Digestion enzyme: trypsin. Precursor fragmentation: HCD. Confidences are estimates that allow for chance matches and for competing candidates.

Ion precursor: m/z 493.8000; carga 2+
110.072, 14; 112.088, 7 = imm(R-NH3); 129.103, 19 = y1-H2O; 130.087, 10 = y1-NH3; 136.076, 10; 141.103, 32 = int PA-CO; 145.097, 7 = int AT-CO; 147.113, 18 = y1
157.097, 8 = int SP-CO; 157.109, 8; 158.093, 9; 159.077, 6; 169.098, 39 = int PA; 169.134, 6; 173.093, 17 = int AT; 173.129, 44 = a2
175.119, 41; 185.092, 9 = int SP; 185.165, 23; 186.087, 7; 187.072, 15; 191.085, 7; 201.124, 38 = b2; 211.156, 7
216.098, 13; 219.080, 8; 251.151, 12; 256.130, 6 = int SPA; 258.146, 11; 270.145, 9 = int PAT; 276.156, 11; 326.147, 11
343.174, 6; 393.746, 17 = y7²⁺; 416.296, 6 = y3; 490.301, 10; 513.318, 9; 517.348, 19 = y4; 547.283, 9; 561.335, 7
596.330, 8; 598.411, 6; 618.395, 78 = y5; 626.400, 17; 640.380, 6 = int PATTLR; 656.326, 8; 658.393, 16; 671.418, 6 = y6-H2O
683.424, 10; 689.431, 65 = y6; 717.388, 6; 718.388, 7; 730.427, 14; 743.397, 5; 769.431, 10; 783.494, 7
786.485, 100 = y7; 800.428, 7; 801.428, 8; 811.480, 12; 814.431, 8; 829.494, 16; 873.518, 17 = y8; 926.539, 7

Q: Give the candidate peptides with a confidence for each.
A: {"ISPATTLRK": 0.90}

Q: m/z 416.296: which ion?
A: The peak at m/z 416.296 is y3: the last 3 residues (LRK), charge 1+.

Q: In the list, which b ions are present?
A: b2.

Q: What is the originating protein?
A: AT-rich interactive domain-containing protein 3B (ARID3B, Q8IVW6), residues 380 to 388.